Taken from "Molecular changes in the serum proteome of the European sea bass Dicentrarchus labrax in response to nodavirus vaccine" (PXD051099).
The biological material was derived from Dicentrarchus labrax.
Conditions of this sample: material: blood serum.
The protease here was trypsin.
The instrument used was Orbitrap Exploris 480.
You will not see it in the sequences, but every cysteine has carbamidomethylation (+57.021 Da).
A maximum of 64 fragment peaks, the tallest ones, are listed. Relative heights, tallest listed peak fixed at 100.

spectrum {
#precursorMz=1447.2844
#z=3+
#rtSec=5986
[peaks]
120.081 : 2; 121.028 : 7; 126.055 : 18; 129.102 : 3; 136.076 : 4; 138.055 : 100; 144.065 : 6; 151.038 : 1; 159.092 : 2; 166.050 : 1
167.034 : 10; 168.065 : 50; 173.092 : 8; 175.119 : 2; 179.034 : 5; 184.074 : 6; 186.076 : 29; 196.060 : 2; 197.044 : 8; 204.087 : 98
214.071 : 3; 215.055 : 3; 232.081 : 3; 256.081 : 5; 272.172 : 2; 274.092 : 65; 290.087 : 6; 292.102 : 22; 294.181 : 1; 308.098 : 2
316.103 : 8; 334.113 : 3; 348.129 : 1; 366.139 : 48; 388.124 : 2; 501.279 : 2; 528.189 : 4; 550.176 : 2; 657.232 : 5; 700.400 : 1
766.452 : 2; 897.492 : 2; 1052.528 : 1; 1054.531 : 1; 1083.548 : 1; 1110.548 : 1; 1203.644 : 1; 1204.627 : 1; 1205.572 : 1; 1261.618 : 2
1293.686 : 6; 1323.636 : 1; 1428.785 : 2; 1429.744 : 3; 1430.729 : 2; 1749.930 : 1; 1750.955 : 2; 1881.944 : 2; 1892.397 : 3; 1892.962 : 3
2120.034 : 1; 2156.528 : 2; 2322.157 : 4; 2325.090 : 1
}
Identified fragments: -
Likeliest peptide: no reliable match
Measured neutral mass: 4338.831 Da